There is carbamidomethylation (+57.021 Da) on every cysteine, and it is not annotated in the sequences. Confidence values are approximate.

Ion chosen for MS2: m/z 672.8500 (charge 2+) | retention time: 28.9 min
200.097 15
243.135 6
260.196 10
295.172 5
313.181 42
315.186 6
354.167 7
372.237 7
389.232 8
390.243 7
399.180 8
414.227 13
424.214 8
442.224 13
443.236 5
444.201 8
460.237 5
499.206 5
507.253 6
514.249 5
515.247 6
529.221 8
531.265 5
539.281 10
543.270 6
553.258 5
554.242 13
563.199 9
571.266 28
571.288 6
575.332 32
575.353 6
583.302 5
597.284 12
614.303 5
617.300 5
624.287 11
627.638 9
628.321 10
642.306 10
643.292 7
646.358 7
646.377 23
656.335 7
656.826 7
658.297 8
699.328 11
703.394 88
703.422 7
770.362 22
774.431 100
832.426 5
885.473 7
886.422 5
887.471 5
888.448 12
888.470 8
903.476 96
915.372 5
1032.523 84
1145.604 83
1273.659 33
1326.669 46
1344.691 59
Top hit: AQLEEAGASVELK, probability 0.99
Molecular formula: C57H97N15O22; Precursor mass error: -5.8 ppm; Explained intensity: 73%; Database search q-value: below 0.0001; Observed mass: 1343.685 Da; Residues whose order the peaks leave open: S9-V10, L12-K13
Assigned peaks:
* 774.431 = y8
* 903.476 = y9
* 703.394 = y7
* 1032.523 = y10
* 1145.604 = y11
* 1344.691 = parent
* 313.181 = b3
* 1273.659 = y12
* 575.332 = y5
* 571.266 = b5
* 646.377 = y6
* 770.362 = b8
* 442.224 = b4
* 554.242 = b5-NH3
* 624.287 = b6-H2O
* 699.328 = b7
* 628.321 = y12-H2O 2+
* 642.306 = b6
* 260.196 = y2
* 424.214 = b4-H2O
* 389.232 = y3
* 885.473 = y9-H2O
* 543.270 = a5
* 243.135 = int. LE
* 295.172 = b3-H2O
* 443.236 = y9-H2O 2+
* 553.258 = b5-H2O

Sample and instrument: The proteins underwent trypsin digestion.